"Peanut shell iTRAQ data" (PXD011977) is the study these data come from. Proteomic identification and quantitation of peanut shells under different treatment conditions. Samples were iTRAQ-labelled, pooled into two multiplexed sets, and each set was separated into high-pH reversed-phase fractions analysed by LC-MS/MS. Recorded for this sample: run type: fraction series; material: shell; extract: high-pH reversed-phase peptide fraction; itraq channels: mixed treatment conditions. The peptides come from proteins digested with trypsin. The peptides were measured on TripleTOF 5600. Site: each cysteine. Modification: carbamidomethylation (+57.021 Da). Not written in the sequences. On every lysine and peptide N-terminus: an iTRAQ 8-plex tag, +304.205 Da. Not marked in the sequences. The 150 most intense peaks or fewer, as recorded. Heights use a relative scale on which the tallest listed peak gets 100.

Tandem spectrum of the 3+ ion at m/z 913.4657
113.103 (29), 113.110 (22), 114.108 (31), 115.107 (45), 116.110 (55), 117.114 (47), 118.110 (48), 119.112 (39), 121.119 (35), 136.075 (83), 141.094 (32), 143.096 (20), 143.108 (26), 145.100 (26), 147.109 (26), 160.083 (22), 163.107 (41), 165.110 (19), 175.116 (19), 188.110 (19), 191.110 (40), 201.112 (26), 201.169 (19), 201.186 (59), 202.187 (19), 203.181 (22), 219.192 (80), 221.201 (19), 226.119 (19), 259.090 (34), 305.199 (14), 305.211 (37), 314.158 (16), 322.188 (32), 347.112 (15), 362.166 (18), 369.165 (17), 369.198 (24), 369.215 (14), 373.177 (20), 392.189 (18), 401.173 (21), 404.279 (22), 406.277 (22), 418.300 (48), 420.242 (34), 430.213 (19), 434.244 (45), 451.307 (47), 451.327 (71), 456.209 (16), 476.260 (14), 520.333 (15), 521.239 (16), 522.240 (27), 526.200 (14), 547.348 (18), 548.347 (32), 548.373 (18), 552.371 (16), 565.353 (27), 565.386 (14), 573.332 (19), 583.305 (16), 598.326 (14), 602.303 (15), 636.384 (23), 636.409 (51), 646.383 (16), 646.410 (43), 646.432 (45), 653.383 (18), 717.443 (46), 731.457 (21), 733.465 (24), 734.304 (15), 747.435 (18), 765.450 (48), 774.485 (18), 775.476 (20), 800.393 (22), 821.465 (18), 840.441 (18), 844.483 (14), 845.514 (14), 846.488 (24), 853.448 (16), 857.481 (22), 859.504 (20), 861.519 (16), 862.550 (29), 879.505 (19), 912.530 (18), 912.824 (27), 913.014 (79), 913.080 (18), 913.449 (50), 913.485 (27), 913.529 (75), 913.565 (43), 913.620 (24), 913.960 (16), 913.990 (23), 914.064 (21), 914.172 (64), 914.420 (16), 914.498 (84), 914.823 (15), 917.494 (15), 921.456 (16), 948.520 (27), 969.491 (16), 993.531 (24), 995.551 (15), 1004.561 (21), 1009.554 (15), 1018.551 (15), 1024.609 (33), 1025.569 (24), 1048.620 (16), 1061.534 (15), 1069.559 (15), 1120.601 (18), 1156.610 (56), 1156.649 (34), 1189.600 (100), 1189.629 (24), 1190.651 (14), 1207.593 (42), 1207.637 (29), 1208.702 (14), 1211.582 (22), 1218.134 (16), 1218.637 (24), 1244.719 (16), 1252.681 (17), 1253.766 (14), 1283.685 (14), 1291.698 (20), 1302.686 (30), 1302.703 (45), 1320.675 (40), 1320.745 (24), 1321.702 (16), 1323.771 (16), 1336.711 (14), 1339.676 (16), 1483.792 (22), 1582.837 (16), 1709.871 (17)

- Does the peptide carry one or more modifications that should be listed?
  None.

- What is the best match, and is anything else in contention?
  ELVAGSSGDSIYVYDLEANK - secure

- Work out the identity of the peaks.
  m/z 451.33: y1
m/z 565.35: y2
m/z 636.41: y3
m/z 765.45: y4
m/z 1156.61: y7
m/z 547.35: b2
m/z 646.41: b3
m/z 717.44: b4
m/z 948.52: b7
m/z 1120.60: b9
m/z 1207.59: b10
m/z 1320.68: b11
m/z 1582.84: b13
m/z 747.44: y4-H2O
m/z 1189.60: b10-H2O
m/z 1302.69: b11-H2O
m/z 913.49: p 3+
m/z 136.08: immonium Y
m/z 305.21: whole tag
m/z 113.10: reporter
m/z 113.11: reporter
m/z 114.11: reporter
m/z 115.11: reporter
m/z 116.11: reporter
m/z 117.11: reporter
m/z 118.11: reporter
m/z 119.11: reporter
m/z 121.12: reporter

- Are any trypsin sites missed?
  No missed sites.

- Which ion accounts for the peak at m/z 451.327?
  The m/z 451.327 peak is y1, meaning the last residue (K), charge 1+.

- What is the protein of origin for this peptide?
  LEC14B homolog (Ahy_B06g080097, A0A444YH52), residues 240 to 259 (other genes whose proteins hold it: 1).